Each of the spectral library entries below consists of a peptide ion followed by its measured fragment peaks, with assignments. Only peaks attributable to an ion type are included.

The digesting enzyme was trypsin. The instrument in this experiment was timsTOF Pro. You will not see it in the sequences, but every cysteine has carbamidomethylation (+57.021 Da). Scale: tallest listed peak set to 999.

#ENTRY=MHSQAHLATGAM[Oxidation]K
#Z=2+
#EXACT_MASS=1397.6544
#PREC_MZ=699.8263
  peak_mz   rel_int annotation
-----------------------------
  269.105       182        b2
  459.248       238  y5-CH4SO
  466.185       180    b4-H2O
  522.276       114     y10^2
  523.246       104        y5
  530.287       178  y6-CH4SO
  565.772       121     y11^2
  594.288       249        y6
  625.303       213 y12-H2O^2
  667.826       999 precursor-CH4SO^2
  690.821       261 precursor-H2O^2
  707.373        95        y7
  805.367       307        b7
  844.421       242        y8
  960.433       108    b9-NH3
 1130.541       391       y11
Match probability: 0.99

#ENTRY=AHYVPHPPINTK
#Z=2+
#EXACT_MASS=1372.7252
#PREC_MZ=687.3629
  peak_mz   rel_int annotation
-----------------------------
  209.101       136        b2
  372.164       252        b3
  471.226       315        b4
  651.380       108    y6-H2O
  651.848        98     y11^2
  652.345       122 y11^2 isotope
  669.383       999        y6
  678.859       171 precursor-NH3^2
  789.431       122    y7-NH3
  806.434       261        y7
  903.488       254        y8
 1126.580        98       b10
Match probability: 0.99